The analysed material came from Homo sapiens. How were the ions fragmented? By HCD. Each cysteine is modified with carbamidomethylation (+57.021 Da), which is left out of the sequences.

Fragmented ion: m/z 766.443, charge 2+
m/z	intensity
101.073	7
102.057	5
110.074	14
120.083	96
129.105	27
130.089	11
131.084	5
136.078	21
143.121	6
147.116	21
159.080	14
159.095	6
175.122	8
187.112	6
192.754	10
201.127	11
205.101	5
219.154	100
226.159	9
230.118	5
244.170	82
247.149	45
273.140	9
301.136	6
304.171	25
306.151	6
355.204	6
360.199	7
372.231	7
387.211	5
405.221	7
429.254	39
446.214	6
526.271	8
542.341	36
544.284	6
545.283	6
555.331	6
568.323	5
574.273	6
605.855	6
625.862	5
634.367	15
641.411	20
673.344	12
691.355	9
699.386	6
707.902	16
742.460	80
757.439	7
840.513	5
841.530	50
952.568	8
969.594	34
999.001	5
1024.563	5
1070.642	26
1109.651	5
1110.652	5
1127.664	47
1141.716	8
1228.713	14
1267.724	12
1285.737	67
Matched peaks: 147.116 y1 +K, 244.170 y2 +P, 372.231 y3 +Q, 429.254 y4 +G, 542.341 y5 +L, 641.411 y6 +V, 742.460 y7 +T, 841.530 y8 +V, 247.149 b2 +VF, 304.171 b3 +G, 405.221 b4 +T, 129.105 y1-H2O, 130.089 y1-NH3, 226.159 y2-H2O, 355.204 y3-NH3, 387.211 b4-H2O, 545.283 b6-H2O, 219.154 a2, 131.084 internal GT-CO, 159.080 internal GT, 201.127 internal VT, 205.101 internal FG, 306.151 internal FGT, 101.073 immonium Q, 120.083 immonium F
Assignment: VFGTGTKVTVLGQPK (prob. 99%)
Modified residues: none | Molecular formula: C70H118N18O20 | Order not shown by the fragments: V1-F2, G5-K7